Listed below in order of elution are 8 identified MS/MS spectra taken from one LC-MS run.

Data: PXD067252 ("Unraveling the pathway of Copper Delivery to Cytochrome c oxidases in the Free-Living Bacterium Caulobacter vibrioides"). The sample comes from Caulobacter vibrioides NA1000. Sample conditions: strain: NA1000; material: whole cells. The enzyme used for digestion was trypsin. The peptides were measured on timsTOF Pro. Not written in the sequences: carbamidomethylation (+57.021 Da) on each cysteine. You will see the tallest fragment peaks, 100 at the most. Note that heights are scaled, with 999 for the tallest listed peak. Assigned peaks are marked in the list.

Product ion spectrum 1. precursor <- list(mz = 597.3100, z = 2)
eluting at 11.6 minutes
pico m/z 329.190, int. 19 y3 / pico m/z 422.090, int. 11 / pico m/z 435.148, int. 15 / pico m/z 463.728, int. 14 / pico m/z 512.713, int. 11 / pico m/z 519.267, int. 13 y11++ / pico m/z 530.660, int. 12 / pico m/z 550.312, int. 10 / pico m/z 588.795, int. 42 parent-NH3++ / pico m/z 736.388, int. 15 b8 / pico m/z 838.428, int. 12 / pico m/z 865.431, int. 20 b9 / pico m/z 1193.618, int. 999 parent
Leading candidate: RGHAGVSAEGPR - 90%
Neutral mass: 1192.605 Da

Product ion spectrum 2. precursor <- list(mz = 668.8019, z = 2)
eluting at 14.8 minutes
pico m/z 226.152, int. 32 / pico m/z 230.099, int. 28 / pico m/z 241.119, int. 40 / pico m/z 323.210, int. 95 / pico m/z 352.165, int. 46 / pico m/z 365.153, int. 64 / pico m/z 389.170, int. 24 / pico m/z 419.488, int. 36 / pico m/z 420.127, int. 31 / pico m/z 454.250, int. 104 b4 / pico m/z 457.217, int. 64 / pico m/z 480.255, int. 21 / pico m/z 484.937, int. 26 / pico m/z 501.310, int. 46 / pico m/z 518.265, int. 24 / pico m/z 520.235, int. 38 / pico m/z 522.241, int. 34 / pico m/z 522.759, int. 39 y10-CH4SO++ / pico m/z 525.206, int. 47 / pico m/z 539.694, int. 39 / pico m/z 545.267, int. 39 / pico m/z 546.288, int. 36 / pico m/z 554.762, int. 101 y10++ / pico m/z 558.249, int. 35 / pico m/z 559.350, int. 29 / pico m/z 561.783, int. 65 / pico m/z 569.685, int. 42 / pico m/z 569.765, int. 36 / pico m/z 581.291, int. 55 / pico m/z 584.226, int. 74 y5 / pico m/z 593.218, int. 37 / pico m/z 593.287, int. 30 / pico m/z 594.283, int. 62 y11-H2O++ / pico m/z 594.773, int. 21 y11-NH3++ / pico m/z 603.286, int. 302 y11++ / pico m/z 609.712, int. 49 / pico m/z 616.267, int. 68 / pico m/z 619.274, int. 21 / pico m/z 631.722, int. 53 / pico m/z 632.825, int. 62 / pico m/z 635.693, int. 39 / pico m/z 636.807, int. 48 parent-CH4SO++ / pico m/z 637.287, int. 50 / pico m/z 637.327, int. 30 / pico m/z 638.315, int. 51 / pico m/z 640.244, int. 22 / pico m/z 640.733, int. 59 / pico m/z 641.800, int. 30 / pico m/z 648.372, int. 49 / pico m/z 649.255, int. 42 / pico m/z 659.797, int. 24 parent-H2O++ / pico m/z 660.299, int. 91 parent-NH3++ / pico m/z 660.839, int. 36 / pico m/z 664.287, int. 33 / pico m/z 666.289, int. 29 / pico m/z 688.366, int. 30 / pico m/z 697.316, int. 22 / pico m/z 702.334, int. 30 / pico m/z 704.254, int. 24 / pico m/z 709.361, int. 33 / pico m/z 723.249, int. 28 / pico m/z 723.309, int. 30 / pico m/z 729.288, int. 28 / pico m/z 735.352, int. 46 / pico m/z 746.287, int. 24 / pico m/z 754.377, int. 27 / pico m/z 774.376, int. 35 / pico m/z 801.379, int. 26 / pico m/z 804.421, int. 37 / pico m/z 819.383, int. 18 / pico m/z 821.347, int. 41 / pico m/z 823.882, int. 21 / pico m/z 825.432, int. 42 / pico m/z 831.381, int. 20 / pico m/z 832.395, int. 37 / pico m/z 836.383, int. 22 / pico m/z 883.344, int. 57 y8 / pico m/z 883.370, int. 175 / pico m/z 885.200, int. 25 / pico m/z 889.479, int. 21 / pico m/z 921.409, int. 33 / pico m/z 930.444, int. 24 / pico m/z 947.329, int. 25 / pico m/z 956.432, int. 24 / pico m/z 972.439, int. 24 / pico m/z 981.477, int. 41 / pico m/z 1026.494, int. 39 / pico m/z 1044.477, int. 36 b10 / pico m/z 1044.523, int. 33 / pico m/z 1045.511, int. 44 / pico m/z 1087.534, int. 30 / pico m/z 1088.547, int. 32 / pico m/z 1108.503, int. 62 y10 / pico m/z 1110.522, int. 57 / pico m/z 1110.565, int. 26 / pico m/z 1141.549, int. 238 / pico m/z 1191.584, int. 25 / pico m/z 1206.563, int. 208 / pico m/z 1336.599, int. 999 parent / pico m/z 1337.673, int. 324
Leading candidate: MPPKPAMSGM(ox)HH - 85%; alternatively MPPKPAM(ox)SGMHH - 5%
Neutral mass: 1335.589 Da

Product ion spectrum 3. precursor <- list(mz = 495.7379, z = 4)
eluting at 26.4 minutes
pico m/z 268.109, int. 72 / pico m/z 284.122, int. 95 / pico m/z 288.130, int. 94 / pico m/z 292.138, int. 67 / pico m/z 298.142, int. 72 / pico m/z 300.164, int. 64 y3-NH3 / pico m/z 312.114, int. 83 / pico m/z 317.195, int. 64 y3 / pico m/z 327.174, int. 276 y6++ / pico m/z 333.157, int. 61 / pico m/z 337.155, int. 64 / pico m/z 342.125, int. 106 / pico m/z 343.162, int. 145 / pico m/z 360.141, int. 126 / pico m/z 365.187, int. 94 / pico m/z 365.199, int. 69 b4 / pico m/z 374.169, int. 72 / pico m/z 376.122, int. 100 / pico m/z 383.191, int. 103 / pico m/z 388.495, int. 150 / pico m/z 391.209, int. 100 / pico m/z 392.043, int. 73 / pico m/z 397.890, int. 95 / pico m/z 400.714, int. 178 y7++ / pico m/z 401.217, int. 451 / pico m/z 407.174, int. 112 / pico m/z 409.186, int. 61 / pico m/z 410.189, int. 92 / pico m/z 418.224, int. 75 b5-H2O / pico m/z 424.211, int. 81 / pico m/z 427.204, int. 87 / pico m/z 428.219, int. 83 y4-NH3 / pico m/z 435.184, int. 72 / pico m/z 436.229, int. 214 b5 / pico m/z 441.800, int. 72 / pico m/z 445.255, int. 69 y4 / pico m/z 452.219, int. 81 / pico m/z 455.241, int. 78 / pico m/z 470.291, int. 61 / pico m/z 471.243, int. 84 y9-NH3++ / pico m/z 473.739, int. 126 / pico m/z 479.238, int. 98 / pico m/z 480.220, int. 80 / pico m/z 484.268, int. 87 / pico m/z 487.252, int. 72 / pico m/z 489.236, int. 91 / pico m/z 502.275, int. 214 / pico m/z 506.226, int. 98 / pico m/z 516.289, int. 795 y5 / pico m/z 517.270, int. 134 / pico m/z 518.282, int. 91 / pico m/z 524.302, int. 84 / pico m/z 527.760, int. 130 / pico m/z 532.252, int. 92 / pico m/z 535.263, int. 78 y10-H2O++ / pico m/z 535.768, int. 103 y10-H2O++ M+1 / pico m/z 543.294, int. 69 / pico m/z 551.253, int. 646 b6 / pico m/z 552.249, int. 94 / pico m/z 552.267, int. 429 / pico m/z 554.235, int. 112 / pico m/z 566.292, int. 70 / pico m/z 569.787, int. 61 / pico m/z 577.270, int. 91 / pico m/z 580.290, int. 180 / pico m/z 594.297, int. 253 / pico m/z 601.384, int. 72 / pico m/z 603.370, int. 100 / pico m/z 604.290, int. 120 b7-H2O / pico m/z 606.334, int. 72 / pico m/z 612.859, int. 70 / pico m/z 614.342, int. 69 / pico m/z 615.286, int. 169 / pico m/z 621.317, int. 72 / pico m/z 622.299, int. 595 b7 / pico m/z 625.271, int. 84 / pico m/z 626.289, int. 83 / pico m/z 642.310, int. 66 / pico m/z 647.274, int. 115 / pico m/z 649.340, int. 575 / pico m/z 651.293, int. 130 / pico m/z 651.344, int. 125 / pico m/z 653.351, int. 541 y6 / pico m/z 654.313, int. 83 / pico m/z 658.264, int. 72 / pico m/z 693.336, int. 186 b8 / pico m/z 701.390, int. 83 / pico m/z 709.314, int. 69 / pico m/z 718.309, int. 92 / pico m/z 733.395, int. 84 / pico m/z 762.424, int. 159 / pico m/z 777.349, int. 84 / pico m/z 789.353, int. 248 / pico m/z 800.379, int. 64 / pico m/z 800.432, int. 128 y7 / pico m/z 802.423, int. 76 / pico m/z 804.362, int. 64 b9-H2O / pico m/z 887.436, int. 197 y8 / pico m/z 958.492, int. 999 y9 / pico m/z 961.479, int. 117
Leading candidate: HGAVADAAEAEASFHAQAAR - 99%
Neutral mass: 1978.922 Da
Looks chimeric with: NDLFQGAAR/2 at m/z 496.25, with 343.162 is b3; 502.275 is y5; 649.340 is y6; 762.424 is y7

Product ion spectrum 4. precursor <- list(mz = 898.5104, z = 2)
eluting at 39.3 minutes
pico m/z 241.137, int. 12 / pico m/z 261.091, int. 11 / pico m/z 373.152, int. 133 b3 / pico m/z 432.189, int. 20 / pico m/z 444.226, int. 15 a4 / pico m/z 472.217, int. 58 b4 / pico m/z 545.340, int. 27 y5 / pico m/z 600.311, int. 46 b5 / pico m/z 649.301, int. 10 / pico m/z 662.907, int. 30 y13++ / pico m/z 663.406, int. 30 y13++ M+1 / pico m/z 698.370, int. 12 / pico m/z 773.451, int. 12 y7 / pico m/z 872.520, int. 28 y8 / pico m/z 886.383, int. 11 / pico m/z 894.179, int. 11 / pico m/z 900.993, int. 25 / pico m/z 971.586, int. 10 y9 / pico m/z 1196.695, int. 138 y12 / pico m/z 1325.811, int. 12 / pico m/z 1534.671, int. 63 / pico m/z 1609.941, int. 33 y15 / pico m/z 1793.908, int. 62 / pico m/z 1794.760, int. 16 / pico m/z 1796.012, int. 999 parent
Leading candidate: ADWVKPGAVVIDVGITR - 99%
Neutral mass: 1795.006 Da

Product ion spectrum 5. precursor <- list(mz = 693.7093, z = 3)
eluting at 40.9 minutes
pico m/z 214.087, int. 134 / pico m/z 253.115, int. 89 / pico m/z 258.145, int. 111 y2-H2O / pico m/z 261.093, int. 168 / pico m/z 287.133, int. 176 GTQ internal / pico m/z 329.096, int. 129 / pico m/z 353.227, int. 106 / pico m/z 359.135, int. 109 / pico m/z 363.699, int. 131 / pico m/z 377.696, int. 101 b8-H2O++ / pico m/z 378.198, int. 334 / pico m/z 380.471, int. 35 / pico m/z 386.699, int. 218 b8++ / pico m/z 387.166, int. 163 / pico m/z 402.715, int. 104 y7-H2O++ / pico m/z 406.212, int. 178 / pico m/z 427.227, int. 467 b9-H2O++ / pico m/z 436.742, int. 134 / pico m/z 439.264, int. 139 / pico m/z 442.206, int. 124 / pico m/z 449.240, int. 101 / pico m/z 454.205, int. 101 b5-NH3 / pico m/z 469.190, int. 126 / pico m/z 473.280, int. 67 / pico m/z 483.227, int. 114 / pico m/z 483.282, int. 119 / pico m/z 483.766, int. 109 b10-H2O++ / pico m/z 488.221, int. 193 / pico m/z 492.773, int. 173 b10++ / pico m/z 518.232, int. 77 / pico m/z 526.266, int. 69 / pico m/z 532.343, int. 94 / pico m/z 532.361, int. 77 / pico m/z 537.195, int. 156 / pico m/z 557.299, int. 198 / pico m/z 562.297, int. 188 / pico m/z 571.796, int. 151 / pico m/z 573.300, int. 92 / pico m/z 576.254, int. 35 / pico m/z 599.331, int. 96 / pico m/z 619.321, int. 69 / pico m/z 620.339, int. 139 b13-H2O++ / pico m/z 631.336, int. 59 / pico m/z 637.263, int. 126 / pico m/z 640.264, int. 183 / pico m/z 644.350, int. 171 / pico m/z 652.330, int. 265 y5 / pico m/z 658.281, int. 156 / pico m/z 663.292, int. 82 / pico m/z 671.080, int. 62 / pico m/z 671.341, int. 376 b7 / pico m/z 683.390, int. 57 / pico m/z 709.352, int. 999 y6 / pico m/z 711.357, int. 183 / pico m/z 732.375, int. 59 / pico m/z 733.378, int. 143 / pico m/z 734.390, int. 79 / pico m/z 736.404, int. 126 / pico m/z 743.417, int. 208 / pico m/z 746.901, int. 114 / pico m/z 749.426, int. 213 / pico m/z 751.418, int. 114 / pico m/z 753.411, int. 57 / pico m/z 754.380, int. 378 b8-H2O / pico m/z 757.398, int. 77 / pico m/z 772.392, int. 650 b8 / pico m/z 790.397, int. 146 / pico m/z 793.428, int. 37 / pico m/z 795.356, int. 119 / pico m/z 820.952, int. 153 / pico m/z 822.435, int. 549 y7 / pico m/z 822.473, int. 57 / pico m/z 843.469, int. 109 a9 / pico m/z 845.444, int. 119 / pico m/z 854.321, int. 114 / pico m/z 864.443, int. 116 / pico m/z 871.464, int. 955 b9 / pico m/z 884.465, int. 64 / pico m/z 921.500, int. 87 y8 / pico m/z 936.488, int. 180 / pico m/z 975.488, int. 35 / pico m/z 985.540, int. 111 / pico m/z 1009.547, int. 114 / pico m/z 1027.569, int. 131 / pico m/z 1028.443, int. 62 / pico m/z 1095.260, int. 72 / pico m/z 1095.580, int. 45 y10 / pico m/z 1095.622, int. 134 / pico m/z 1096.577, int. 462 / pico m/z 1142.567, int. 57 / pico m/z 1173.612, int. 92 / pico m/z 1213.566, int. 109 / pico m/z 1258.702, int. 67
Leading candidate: RAADGTVTVLSSVIGTQFEK - 90%
Neutral mass: 2078.106 Da

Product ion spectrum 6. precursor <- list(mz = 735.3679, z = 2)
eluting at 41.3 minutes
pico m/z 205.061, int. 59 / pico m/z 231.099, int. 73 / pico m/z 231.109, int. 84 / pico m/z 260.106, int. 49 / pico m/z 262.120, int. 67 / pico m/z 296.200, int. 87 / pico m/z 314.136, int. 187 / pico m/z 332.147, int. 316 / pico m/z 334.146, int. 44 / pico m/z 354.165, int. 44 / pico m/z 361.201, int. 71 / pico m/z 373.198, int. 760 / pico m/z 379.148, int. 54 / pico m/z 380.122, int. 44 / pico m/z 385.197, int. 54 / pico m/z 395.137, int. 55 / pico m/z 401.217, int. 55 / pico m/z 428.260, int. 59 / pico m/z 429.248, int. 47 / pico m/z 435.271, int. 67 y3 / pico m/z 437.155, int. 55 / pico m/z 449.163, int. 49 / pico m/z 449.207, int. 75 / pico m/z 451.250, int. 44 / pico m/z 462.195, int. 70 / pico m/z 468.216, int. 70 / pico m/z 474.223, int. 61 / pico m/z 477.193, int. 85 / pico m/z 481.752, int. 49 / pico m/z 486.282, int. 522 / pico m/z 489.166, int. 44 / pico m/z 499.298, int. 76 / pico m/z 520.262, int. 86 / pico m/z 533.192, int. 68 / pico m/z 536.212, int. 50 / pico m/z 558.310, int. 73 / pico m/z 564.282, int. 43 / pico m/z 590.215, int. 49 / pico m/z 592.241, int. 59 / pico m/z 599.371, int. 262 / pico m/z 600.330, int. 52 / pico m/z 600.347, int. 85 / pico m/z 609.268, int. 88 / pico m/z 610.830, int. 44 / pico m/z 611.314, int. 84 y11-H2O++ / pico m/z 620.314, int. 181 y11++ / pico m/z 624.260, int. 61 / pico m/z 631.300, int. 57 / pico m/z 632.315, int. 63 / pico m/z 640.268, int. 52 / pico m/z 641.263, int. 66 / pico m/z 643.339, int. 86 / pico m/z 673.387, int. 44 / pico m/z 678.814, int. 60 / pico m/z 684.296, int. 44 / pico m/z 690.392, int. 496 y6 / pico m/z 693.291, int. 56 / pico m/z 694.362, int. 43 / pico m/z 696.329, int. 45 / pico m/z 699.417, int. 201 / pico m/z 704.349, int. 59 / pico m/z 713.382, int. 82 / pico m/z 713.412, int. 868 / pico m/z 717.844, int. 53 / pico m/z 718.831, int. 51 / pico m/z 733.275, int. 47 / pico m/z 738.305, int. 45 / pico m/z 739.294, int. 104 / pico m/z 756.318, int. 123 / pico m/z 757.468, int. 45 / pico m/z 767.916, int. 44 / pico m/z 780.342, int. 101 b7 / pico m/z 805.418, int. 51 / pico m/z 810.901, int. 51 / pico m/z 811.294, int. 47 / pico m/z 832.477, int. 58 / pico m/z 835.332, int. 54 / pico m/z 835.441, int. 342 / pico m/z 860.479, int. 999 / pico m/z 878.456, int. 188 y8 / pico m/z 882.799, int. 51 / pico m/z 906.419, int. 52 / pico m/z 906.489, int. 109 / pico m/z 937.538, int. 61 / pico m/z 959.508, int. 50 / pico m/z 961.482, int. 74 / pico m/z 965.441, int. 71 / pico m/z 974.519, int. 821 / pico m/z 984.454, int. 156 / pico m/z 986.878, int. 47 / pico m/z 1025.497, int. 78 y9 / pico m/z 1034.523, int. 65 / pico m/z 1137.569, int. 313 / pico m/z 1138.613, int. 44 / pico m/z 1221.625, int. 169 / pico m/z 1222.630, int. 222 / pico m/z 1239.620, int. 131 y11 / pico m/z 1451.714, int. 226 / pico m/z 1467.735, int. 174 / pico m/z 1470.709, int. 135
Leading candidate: MVLTM(ox)GMPSAIFR - 90%
Neutral mass: 1468.721 Da
Looks chimeric with: GANDYADIAGADVCIVTAGVPR/3 at m/z 735.69, with 428.260 is y4; 499.298 is y5; 600.347 is y6; 699.417 is y7

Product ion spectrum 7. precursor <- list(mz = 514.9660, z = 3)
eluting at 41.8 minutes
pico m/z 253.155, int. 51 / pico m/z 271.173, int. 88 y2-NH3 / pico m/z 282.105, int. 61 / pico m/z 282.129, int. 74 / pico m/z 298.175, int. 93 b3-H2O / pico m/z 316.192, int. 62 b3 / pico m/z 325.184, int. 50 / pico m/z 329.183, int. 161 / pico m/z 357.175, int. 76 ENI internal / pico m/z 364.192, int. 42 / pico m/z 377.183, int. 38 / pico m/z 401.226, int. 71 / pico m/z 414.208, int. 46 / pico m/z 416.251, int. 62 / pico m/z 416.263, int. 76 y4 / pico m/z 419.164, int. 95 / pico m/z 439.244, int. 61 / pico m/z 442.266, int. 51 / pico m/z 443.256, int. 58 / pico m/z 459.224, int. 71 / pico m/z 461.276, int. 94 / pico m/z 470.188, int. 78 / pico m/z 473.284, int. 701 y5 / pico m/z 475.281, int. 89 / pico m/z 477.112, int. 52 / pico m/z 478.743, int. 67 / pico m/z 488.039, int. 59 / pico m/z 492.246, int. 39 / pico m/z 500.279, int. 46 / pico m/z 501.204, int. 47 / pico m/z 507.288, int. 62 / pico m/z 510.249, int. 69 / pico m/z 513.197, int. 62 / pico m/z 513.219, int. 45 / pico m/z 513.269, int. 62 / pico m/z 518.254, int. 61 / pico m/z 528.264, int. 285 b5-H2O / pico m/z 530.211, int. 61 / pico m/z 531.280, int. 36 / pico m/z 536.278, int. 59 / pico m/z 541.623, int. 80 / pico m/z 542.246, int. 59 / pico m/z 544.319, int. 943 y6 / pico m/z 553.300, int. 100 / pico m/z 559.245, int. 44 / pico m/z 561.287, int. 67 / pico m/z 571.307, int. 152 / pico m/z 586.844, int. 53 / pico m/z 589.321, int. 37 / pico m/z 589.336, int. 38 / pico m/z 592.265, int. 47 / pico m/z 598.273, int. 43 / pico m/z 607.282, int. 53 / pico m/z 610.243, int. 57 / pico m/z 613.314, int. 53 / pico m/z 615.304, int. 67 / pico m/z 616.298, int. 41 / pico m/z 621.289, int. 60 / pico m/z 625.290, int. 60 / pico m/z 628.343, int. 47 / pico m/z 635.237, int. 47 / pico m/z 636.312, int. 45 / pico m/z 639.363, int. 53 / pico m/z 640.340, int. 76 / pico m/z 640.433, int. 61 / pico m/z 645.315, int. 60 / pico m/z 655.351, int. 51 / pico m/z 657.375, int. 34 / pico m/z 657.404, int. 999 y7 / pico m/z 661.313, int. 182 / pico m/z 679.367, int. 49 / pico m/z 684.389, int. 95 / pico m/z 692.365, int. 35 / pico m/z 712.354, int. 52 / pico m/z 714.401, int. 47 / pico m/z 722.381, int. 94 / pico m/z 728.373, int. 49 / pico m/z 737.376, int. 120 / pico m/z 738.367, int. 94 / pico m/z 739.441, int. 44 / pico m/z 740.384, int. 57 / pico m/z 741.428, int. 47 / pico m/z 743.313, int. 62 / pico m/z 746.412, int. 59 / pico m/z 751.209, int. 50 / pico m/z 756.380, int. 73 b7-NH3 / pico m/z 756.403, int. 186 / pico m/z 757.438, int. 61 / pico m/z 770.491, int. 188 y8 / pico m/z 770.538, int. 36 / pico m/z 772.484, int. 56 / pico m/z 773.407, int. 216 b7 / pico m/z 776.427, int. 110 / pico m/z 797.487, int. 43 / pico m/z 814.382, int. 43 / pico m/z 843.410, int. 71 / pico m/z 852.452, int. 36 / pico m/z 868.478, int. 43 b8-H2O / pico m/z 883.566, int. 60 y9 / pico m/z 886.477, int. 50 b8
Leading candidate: TTLTENILLAGGAIR - 99%
Neutral mass: 1541.876 Da

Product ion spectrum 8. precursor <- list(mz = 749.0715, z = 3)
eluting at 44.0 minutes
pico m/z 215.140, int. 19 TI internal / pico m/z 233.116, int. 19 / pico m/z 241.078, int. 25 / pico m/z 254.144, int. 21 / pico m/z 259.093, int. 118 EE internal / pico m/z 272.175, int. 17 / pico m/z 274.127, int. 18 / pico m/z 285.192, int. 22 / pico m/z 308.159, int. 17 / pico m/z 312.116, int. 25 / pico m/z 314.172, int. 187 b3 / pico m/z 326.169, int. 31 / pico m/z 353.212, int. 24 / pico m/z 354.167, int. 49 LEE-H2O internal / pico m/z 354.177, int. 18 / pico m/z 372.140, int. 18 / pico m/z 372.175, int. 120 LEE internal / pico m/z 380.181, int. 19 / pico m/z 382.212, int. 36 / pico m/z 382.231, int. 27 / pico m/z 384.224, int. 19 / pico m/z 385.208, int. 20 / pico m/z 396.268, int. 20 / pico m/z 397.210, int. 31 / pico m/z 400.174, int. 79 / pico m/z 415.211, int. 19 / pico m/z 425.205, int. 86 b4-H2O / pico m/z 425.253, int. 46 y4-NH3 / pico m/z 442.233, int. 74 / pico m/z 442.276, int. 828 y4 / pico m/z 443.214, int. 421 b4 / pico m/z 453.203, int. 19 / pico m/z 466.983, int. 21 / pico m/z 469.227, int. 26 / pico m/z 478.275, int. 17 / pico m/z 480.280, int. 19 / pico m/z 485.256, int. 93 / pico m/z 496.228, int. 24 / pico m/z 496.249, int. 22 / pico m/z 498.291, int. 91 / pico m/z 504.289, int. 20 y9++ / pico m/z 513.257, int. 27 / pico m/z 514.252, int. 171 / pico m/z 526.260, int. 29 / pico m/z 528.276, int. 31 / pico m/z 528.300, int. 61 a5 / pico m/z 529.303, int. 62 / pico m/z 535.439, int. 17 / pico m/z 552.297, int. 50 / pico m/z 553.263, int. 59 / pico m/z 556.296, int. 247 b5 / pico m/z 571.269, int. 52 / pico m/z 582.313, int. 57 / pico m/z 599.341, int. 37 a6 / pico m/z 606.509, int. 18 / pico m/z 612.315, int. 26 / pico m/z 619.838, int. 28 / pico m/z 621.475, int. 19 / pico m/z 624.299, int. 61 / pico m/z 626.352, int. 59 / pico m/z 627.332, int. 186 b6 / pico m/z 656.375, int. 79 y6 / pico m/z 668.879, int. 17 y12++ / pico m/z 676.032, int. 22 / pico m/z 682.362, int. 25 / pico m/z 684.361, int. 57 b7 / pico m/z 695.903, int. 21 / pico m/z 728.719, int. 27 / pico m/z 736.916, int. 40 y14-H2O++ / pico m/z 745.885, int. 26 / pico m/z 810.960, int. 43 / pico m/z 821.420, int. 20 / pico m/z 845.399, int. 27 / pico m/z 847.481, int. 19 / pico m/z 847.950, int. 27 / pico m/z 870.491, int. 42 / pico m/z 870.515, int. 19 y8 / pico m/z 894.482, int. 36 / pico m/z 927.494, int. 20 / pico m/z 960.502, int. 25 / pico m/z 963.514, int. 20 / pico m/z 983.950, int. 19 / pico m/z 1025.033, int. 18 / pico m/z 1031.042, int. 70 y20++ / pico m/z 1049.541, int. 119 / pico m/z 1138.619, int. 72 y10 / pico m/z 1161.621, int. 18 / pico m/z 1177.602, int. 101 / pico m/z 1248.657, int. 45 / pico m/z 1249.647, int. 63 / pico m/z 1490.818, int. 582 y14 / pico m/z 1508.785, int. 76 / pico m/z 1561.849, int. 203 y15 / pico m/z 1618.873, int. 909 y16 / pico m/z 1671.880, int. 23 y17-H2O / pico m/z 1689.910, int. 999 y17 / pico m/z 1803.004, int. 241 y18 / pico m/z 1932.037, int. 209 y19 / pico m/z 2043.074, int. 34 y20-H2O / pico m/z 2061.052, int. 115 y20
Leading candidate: ALEEIAGAPGVVMHTIVDPGLR - 99%
Neutral mass: 2244.193 Da